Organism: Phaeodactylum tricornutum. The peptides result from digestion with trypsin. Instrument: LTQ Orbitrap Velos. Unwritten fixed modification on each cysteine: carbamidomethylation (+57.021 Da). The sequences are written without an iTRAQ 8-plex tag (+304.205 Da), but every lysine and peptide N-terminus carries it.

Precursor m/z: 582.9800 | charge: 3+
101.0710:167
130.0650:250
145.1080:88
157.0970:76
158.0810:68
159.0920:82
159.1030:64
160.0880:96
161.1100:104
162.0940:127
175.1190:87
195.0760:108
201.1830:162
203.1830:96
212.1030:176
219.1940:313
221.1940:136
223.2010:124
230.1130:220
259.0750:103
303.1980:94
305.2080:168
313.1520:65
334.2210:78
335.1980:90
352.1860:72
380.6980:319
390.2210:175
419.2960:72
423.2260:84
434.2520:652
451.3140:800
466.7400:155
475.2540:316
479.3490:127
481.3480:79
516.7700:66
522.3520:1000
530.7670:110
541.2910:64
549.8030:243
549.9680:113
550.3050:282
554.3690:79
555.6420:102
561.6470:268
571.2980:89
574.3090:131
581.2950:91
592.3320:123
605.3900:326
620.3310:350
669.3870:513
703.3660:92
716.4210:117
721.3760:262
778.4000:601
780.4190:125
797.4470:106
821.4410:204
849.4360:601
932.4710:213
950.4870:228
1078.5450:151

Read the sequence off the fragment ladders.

From precursor m/z 582.9800 and charge 3+, the neutral mass comes to 1745.918 Da.

In the y series, reading runs from the C-terminus and begins at water plus a proton (19.018):
y1 451.3140: +432.2962 = K(+304.21)
y2 522.3520: +71.0380 = A
y3 669.3870: +147.0350 = M(+15.99)
y4 797.4470: +128.0600 = Q
Step from the final y ion to the whole peptide (MH+): 949.48 = a stretch of undetermined residues

b ladder as read from the N-terminus, with a proton (1.007) as the base:
b1 434.2520: +433.2447 = E with the terminal +304.21
b2 620.3310: +186.0790 = W
b3 721.3760: +101.0450 = T
b4 778.4000: +57.0240 = G
b5 849.4360: +71.0360 = A
b6 950.4870: +101.0510 = T
b7 1078.5450: +128.0580 = Q
Delta mass, final b ion to full peptide (MH+ minus water): 650.37 = a stretch of undetermined residues

Peptide: EWTGATQM(ox)AK | calculated mass: 1745.923 Da.

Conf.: 99%
What each peak is: {"101.0710": "imm Q", "159.0920": "imm W", "212.1030": "int TQ-H2O", "230.1130": "int TQ", "303.1980": "y3-CH4SO^2", "335.1980": "y3^2", "434.2520": "b1", "451.3140": "y1", "522.3520": "y2", "561.6470": "p-CH4SO^3", "592.3320": "a2", "605.3900": "y3-CH4SO", "620.3310": "b2", "669.3870": "y3", "703.3660": "b3-H2O", "721.3760": "b3", "778.4000": "b4", "780.4190": "y4-NH3", "797.4470": "y4", "821.4410": "a5", "849.4360": "b5", "932.4710": "b6-H2O", "950.4870": "b6", "1078.5450": "b7"}